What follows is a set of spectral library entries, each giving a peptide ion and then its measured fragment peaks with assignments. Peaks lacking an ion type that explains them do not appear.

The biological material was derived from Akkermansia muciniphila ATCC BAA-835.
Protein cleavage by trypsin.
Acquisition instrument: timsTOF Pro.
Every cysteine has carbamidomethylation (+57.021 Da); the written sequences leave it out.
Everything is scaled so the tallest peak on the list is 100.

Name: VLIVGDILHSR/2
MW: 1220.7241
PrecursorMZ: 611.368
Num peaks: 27
213.161 7 b2
227.174 2 LI internal
262.155 5 y2
326.244 18 b3
382.184 6 y3-NH3
385.208 3 IVGD internal
397.314 6 a4
399.211 26 y3
425.310 2 b4
440.242 2 y8-NH3++
448.750 5 y8++
505.291 37 y9++
512.291 20 y4
579.346 1 b6-H2O
597.365 1 b6
602.360 1 parent-H2O++
625.374 24 y5
740.399 13 y6
779.411 5 y7-H2O
797.420 100 y7
823.520 1 b8
878.485 4 y8-H2O
879.461 3 y8-NH3
896.491 91 y8
1009.574 16 y9
1010.576 16 y9 isotope
1122.650 22 y10
Confidence: 0.99

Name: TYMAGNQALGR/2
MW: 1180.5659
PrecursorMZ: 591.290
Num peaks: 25
232.140 3 y2
237.124 38 a2
265.118 29 b2
345.225 6 y3
366.149 1 YMA internal
371.167 2 AGNQ internal
396.158 14 b3
416.260 13 y4
449.182 2 b4-H2O
467.193 4 b4
506.205 1 b5-H2O
524.216 1 b5
544.318 11 y5
582.282 5 parent-H2O++
658.361 13 y6
698.355 4 y7-NH3
715.381 74 y7
749.286 2 b7-NH3
766.319 1 b7
769.391 5 y8-NH3
786.418 100 y8
900.433 3 y9-NH3
917.459 100 y9
1080.523 9 y10
1181.571 10 parent
Confidence: 0.99

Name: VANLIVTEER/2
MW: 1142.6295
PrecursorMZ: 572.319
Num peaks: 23
227.172 1 LI internal
228.132 2 NL internal
285.154 23 b3
299.171 5 ANL internal
304.159 2 y2
341.216 1 NLI internal
360.141 1 TEE internal
370.244 12 a4
398.239 17 b4
412.256 2 ANLI internal
433.204 4 y3
487.266 2 y8++
494.296 5 b5-NH3
511.321 11 b5
534.249 20 y4
615.301 3 y5-H2O
633.317 100 y5
746.401 72 y6
859.483 17 y7
956.503 3 y8-NH3
973.529 19 y8
1027.531 2 y9-NH3
1044.565 6 y9
Confidence: 0.99